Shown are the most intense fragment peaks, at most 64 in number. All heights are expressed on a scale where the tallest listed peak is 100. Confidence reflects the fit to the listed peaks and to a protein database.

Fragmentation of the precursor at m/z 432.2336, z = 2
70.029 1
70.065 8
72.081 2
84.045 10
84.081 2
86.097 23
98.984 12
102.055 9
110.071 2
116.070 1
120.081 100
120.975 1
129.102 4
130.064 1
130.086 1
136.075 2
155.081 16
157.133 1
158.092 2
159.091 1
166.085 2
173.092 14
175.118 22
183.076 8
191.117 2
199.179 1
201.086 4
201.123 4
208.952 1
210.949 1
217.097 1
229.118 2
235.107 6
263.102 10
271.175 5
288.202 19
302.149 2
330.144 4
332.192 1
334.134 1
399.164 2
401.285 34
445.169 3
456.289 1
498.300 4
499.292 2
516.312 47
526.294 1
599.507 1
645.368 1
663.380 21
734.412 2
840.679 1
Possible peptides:
* EAFDLLR | possible
* EAFDILR | possible
Observed mass: 862.453 Da
Peak identities for the leading candidate:
120.081 Imm-F
516.312 y4
401.285 y3
86.097 Imm-L/I
175.118 y1
663.380 y5
288.202 y2
173.092 a2
84.045 Imm-E-H2O
263.102 int(FD)
102.055 a1
183.076 b2-H2O
235.107 int(FD-CO)
271.175 y2-NH3
201.086 b2
201.123 int(DL-CO)
498.300 y4-H2O
330.144 b3-H2O
445.169 b4-H2O
734.412 y6
158.092 y1-NH3
229.118 int(DL)
645.368 y5-H2O
332.192 y5++

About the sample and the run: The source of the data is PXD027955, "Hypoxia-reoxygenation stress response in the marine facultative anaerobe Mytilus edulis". organism=Mytilus edulis. The sample: material: digestive gland mitochondria; extract: phosphoprotein enrichment; treatment: normoxic control. Digestion of the proteins employed trypsin. Run on Q Exactive.